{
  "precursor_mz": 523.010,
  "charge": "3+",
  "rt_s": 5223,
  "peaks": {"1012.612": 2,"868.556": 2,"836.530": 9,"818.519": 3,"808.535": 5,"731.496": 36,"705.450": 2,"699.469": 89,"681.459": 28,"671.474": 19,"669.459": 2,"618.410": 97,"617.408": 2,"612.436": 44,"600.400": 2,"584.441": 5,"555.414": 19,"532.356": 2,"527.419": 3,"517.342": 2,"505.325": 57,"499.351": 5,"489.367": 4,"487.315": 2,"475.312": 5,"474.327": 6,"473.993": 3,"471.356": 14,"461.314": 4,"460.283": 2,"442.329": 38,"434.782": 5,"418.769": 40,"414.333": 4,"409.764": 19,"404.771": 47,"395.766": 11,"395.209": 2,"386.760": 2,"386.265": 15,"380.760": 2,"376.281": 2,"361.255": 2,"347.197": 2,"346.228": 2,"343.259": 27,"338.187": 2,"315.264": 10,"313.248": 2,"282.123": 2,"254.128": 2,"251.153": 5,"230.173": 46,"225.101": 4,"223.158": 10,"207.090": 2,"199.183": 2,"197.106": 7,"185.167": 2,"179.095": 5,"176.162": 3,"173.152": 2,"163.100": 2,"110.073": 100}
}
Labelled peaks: 110.07: immonium H | 618.41: y3 | 699.47: b5 | 505.33: y2 | 230.17: intact tag | 612.44: b4 | 418.77: b6^2 | 442.33: b2 | 731.50: y4 | 681.46: b5-18 | 343.26: b1 | 409.76: b6-18^2 | 671.47: a5 | 555.41: b3 | 471.36: LK[TMT6plex] internal | 315.26: a1 | 223.16: HI-28 internal | 836.53: b6 | 197.11: SH-28 internal | 475.31: b7^2 | 584.44: a4 | 434.78: y5^2 | 808.54: a6 | 251.15: HI internal | 225.10: SH internal | 414.33: a2 | 818.52: b6-18 | 527.42: a3 | 282.12: GSH internal | 1012.61: y7 | 600.40: y3-18 | 487.32: y2-18 | 868.56: y5 | 395.21: IGSH internal | 207.09: SH-18 internal | 338.19: SHI internal
Proposed sequence: [TMT6plex]-IVIGSHILK[TMT6plex]E, probability 99%
PTMs: a TMT 6/10/11-plex tag on the N-terminus and a TMT 6/10/11-plex tag on K9; Elemental formula: C67[13C]8H129N15[15N]2O18; Calculated monoisotopic mass: 1565.9911 Da; Explained intensity: 85%; Taxon: Desulfitobacterium hafniense; Observed mass: 1566.008 Da

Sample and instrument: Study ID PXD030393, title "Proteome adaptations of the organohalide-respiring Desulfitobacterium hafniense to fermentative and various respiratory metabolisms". Species: Desulfitobacterium hafniense DCB-2. Recorded for this sample: strain: DCB-2; material: cells; extract: OFF-Gel peptide fraction; fraction: 09. Cleaved with trypsin. Acquisition: HCD on Orbitrap Fusion Lumos.